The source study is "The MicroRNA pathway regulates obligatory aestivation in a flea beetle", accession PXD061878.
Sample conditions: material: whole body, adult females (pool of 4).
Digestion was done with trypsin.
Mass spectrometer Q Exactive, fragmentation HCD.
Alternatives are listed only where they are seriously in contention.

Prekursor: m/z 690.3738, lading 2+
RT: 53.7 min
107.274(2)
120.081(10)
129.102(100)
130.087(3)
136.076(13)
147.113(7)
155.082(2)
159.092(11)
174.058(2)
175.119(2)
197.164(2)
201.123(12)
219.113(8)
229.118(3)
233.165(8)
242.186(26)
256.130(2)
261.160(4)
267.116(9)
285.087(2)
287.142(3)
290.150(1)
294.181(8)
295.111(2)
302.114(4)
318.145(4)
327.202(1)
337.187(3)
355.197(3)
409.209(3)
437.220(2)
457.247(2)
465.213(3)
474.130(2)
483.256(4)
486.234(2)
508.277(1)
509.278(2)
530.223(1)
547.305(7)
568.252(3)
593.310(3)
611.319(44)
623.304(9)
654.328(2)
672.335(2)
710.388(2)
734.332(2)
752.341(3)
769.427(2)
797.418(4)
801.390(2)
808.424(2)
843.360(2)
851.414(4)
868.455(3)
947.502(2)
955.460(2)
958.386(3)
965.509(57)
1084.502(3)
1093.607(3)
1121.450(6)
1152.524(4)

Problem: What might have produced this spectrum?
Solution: [Acetyl]-MLKPASVPGYFK
Reliability: very strong, 99%

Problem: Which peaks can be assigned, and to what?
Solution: F immonium = 120.08, y1-H2O = 129.10, y1-NH3 = 130.09, Y immonium = 136.08, y1 = 147.11, b1 = 174.06, int(PAS) = 256.13, b2 = 287.14, y2 = 294.18, int(PGY) = 318.15, int(PASV) = 355.20, y3 = 457.25, int(PGYF) = 465.21, y9(2+) = 483.26, y10(2+) = 547.31, y5 = 611.32, y6 = 710.39, b7 = 769.43, y7 = 797.42, y8 = 868.46, y9-H2O = 947.50, y9 = 965.51, y10 = 1093.61

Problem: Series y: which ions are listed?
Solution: y1, y2, y3, y5, y6, y7, y8, y9 and y10.